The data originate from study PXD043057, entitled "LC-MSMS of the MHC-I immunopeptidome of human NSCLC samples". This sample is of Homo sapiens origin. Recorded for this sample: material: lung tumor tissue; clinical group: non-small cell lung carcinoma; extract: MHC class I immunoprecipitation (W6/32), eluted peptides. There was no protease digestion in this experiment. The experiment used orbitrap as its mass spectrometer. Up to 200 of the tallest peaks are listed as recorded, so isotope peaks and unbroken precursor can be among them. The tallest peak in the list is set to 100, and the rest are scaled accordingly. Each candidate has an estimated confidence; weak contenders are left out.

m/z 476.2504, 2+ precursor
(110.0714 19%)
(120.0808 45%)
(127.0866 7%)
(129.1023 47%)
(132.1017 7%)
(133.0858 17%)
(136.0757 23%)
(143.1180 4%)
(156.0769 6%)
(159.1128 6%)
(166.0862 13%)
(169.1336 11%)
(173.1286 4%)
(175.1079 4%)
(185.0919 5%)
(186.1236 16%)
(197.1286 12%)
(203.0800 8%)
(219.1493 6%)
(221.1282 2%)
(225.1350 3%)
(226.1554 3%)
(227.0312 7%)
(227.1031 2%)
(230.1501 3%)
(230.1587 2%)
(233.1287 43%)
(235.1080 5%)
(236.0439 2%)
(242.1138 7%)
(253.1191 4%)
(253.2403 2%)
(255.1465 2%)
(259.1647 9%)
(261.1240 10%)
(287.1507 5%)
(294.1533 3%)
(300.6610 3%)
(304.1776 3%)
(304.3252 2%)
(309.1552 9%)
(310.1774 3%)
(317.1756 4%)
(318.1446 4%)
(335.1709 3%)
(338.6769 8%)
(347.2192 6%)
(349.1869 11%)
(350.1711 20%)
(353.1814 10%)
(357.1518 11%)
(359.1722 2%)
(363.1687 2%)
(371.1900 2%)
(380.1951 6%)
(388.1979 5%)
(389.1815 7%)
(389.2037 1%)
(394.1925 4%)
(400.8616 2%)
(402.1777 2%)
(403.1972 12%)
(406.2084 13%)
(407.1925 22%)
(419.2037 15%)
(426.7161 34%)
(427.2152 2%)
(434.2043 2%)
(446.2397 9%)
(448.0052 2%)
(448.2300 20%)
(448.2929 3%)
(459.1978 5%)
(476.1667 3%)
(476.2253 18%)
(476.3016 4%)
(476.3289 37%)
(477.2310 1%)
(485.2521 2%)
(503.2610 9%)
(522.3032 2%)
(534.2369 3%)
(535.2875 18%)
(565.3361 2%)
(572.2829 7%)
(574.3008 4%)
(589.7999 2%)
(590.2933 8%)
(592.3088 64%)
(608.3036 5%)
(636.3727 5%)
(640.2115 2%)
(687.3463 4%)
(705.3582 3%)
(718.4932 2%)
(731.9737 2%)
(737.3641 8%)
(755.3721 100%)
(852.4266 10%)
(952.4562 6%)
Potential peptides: {"VPYGKGPSF": "99%"}
Elemental formula: C46H66N10O12
Monoisotopic mass: 950.4862 Da
Backbone bonds with an ion: 8 of 8
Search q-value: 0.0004
Protein's organism: Homo sapiens
Neutral mass: 950.486 Da
Assignments: 120.0808 = immonium F, 136.0757 = immonium Y, 166.0862 = y1, 169.1336 = a2, 185.0919 = PS internal, 186.1236 = GK internal, 197.1286 = b2, 233.1287 = PY-CO internal, 235.1080 = y2-H2O, 242.1138 = GPS internal, 253.1191 = y2, 261.1240 = PY internal, 318.1446 = PYG internal, 349.1869 = YGK internal, 350.1711 = y3, 389.1815 = y4-H2O, 406.2084 = YGKG internal, 407.1925 = y4, 426.7161 = y8++, 427.2152 = y8++ isotope, 446.2397 = PYGK internal, 503.2610 = PYGKG internal, 535.2875 = y5, 574.3008 = y6-H2O, 592.3088 = y6, 737.3641 = y7-H2O, 755.3721 = y7, 852.4266 = y8